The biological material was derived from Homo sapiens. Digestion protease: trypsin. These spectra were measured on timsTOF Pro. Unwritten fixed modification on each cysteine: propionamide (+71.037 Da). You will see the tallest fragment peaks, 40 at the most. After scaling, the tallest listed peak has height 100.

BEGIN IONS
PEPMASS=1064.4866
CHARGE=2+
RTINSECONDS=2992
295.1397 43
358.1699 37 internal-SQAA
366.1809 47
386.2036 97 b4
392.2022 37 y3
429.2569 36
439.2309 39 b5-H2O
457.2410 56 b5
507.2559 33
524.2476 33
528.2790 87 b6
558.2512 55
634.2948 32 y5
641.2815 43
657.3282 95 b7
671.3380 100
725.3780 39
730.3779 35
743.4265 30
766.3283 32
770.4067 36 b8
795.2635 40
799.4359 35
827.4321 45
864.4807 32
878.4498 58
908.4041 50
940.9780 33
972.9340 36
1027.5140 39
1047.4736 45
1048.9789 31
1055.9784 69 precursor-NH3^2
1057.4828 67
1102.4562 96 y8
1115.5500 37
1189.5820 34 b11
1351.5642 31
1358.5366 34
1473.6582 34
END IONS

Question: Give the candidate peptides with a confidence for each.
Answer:
1) VSQAAAELQQYCMQNACK (0.99)